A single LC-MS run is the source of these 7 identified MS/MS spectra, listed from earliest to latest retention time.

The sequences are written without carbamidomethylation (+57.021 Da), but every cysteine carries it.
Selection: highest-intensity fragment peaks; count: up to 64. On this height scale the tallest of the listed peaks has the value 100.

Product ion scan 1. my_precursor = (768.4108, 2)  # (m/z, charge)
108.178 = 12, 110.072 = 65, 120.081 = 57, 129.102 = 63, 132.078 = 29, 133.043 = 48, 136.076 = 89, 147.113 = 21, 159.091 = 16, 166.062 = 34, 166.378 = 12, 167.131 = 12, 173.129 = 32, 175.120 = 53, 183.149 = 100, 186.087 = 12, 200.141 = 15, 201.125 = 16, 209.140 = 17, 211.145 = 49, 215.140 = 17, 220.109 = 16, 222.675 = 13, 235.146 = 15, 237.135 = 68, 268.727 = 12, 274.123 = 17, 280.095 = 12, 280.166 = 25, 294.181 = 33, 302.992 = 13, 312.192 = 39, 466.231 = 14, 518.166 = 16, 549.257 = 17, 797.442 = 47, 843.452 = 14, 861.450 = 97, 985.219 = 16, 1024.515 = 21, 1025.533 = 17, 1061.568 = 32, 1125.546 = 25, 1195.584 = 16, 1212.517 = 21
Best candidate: LSPITYPQGLAM[+15.9949]TK
Reliability: 0.90
Competing matches: none
Monoisotopic mass: 1534.8065 Da
Explained intensity: 38%
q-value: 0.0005
Source protein: Ras-related C3 botulinum toxin substrate 1 (RRG08_009228, A0AAE1B072)
Organism: Elysia crispata
Peaks accounted for: 129.10 y1-H2O | 136.08 immonium Y | 147.11 y1 | 173.13 a2 | 201.13 b2 | 280.17 b3-H2O | 294.18 internal-PIT-H2O | 312.19 internal-PIT | 466.23 y4 | 843.45 y8-H2O | 861.45 y8 | 1024.52 y9 | 1061.57 y10-CH4SO | 1125.55 y10

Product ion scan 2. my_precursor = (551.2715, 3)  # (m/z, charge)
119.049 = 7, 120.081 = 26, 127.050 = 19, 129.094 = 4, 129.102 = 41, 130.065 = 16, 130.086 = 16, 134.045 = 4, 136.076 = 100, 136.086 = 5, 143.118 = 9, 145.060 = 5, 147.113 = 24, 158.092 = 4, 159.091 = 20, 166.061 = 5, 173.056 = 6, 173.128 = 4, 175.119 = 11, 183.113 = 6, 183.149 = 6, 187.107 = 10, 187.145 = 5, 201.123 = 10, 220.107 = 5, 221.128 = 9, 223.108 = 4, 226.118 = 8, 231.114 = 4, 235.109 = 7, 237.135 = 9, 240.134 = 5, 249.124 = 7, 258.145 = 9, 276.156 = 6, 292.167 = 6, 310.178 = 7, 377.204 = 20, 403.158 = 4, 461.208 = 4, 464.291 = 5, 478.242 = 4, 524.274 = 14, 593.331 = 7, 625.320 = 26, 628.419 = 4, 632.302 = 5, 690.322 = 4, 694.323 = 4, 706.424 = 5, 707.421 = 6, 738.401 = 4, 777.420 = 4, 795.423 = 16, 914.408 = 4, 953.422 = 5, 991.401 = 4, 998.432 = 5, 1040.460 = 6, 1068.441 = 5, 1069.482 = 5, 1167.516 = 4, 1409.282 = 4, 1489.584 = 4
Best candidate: YKWSEYGLTFTEK
Reliability: 0.99
Competing matches: none
Monoisotopic mass: 1650.7930 Da
Explained intensity: 58%
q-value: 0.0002
Source protein: Voltage-dependent anion-selective channel protein 2 (RRG08_060825, A0AAE1DGC4)
Organism: Elysia crispata
Peaks accounted for: 120.08 immonium F | 129.10 y1-H2O | 130.09 y1-NH3 | 136.08 immonium Y | 147.11 y1 | 159.09 immonium W | 221.13 internal-TF-CO | 231.11 b3-NH3^2+ | 249.12 internal-TF | 258.15 y2-H2O | 276.16 y2 | 292.17 b2 | 377.20 y3 | 478.24 b3 | 524.27 y4 | 625.32 y5 | 694.32 b5 | 738.40 y6 | 777.42 y7-H2O | 795.42 y7 | 914.41 b7

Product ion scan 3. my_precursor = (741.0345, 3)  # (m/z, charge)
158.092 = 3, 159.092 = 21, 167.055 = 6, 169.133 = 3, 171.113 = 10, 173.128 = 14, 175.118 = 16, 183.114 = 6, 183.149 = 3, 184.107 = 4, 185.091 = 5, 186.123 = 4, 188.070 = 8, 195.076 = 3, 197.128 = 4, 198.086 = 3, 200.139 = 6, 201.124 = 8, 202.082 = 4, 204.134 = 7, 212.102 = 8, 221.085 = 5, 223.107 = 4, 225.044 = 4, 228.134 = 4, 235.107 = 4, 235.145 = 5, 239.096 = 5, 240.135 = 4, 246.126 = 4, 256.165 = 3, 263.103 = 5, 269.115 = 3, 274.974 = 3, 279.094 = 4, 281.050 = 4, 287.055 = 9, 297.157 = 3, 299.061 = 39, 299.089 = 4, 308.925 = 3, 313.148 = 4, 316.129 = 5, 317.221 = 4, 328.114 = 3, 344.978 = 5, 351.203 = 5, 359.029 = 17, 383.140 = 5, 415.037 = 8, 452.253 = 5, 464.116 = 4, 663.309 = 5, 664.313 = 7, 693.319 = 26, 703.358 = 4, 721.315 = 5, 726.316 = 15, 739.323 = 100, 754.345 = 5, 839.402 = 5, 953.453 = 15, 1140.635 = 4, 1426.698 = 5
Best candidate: GLNPNTTDKDLVNLCNTFGK
Reliability: 0.90
Competing matches: none
Monoisotopic mass: 2220.0845 Da
Explained intensity: 13%
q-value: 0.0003
Source protein: RRM domain-containing protein (RRG08_048284, A0AAE0ZT09)
Organism: Elysia crispata
Peaks accounted for: 171.11 b2 | 186.12 y2-H2O | 204.13 y2 | 351.20 y3 | 452.25 y4 | 726.32 y6 | 839.40 y7 | 953.45 y8

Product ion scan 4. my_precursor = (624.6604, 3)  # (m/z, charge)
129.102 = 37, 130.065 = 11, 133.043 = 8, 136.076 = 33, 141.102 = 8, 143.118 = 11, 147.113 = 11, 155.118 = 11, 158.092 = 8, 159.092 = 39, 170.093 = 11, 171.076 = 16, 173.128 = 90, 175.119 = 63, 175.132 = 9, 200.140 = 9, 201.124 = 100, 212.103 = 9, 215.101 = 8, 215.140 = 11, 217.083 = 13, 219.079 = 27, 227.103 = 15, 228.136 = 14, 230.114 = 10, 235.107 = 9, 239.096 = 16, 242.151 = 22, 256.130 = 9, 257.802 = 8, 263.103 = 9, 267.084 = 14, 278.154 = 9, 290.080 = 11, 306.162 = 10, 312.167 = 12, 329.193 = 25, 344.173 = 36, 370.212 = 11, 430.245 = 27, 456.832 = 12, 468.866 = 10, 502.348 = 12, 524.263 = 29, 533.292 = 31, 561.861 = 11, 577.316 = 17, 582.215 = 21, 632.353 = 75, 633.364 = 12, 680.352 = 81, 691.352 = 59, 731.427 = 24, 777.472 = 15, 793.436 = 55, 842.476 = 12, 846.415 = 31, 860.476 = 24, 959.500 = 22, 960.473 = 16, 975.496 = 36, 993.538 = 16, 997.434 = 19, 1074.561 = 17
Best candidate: LQQTQAQVDEVVNIMR
Reliability: 0.99
Competing matches: none
Monoisotopic mass: 1870.9571 Da
Explained intensity: 23%
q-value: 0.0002
Source protein: V-SNARE coiled-coil homology domain-containing protein (RRG08_034180, A0AAE1ED00)
Organism: Elysia crispata
Peaks accounted for: 158.09 y1-NH3 | 175.12 y1 | 242.15 b2 | 306.16 y2 | 370.21 b3 | 533.29 y4 | 632.35 y5 | 731.43 y6 | 842.48 y7-H2O | 860.48 y7 | 975.50 y8 | 1074.56 y9

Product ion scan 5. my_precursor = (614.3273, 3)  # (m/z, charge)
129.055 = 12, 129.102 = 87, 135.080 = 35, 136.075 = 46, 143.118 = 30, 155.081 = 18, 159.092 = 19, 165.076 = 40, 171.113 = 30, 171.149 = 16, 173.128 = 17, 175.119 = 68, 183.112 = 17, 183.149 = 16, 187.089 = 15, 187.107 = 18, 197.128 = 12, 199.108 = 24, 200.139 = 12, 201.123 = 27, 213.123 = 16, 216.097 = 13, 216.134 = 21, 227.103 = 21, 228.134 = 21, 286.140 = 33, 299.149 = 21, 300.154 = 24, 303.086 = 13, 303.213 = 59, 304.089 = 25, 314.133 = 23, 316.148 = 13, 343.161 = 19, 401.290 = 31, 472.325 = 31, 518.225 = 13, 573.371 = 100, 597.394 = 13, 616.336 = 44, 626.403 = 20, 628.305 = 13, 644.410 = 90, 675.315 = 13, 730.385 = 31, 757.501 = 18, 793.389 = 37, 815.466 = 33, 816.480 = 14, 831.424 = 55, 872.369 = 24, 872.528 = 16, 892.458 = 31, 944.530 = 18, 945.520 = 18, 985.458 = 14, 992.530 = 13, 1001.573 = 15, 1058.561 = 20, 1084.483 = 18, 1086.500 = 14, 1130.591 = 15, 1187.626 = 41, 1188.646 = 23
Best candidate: [+42.0106]-AVPESKGEEDLATAILR
Reliability: 0.90
Competing matches: AVPESK[+42.0106]GEEDLATAILR - 0.05
The peaks do not settle the modification site.
Monoisotopic mass: 1839.9578 Da
Explained intensity: 31%
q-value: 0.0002
Source protein: vesicle-fusing ATPase (RRG08_019365, A0AAE0XTY4)
Organism: Elysia crispata
Peaks accounted for for the first candidate: 175.12 y1 | 213.12 b2 | 300.15 internal-DLA | 314.13 internal-PES | 401.29 y3 | 472.33 y4 | 573.37 y5 | 626.40 y6-H2O | 644.41 y6 | 757.50 y7 | 872.53 y8 | 1001.57 y9 | 1084.48 b10 | 1130.59 y10 | 1187.63 y11

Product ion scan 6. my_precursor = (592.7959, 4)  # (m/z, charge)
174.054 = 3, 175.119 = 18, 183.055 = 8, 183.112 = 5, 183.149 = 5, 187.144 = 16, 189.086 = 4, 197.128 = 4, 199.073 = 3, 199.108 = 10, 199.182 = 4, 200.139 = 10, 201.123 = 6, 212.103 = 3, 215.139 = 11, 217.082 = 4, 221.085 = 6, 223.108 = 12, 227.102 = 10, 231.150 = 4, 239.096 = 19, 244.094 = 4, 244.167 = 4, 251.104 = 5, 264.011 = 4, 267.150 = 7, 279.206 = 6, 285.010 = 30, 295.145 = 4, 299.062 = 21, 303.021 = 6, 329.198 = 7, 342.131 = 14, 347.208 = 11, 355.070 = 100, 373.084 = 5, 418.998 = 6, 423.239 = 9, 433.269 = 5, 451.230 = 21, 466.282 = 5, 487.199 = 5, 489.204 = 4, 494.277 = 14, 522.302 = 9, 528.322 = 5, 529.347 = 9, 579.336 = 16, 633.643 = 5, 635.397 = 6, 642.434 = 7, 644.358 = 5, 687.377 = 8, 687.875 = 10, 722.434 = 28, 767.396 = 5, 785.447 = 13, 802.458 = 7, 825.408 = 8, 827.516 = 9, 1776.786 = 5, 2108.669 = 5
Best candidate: AKFFPEDCSEELIQEITRR
Reliability: 0.90
Competing matches: none
Monoisotopic mass: 2367.1529 Da
Explained intensity: 19%
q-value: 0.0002
Source protein: FERM domain-containing protein (RRG08_004737, A0AAE1AKJ3)
Organism: Elysia crispata
Peaks accounted for: 175.12 y1 | 183.11 b2-NH3 | 200.14 b2 | 329.20 b3-H2O | 347.21 b3 | 466.28 a4 | 494.28 b4 | 528.32 y4-NH3 | 579.34 y9^2+ | 687.38 y11^2+ | 687.88 y11^2+ iso1 | 767.40 y12^2+ | 802.46 y6

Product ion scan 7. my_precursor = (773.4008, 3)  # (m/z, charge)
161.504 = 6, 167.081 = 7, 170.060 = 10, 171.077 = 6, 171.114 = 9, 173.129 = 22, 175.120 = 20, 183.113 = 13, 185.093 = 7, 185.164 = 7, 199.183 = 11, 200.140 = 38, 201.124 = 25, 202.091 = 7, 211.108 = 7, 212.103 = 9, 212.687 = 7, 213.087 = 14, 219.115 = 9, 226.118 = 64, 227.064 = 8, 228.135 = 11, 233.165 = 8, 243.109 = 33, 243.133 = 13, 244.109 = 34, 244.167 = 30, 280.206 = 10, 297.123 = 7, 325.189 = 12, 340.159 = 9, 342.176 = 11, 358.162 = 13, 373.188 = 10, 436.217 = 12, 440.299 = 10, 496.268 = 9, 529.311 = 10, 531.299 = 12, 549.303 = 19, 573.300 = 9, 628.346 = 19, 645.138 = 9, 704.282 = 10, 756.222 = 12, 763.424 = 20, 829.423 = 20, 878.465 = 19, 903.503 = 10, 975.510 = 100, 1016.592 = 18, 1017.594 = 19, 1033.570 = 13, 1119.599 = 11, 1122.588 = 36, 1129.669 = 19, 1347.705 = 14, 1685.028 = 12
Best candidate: GWVTQIATNPQFPDTILSSSR
Reliability: 0.90
Competing matches: none
Monoisotopic mass: 2317.1703 Da
Explained intensity: 31%
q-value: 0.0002
Source protein: Small ribosomal subunit protein RACK1 (RRG08_063695, A0AAE1DDR0)
Organism: Elysia crispata
Peaks accounted for: 175.12 y1 | 244.11 b2 | 373.19 internal-PQF | 436.22 y4 | 531.30 y5-H2O | 549.30 y5 | 763.42 y7 | 878.47 y8 | 975.51 y9 | 1122.59 y10 | 1347.71 y12

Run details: The biological source of the sample is Elysia crispata. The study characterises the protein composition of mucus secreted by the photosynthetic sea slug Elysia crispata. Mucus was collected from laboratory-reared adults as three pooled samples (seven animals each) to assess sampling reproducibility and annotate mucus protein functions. Sample conditions: material: mucus; time: adult. Proteins were subjected to digestion with trypsin. Peptides were fragmented with HCD and the spectra were recorded on Q Exactive.